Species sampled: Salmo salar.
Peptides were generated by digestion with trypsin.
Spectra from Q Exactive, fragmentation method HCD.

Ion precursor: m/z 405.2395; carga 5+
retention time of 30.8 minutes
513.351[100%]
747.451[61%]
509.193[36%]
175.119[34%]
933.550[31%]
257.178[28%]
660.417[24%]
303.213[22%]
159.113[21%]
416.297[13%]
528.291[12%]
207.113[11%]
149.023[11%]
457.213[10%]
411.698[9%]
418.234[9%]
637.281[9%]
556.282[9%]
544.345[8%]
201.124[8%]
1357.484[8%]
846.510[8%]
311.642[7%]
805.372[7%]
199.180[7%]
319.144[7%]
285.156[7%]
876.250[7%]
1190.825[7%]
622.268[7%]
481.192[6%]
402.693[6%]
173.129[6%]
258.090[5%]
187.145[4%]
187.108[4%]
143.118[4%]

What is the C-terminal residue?
Arginine [R].

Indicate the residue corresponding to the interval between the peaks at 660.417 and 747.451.
A residue mass of 87.032, that of serine (S), matches the observed gap of 87.034.

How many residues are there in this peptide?
17 amino acid residues.

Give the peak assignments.
y4 (513.351); y6 (747.451); int PC[Carbamidomethyl]NH (509.193); y1 (175.119); y8 (933.550); y4++ (257.178); y5 (660.417); y2 (303.213); int SV-CO (159.113); y3 (416.297); int LS (201.124); y7 (846.510); a2 (199.180); int LS-CO (173.129); int PC[Carbamidomethyl] (258.090); int SV (187.108)

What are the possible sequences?
* IIKPC[Carbamidomethyl]NHILSVSFPIKR	high, 99%

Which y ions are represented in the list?
y1, y2, y3, y4, y5, y6, y7 and y8.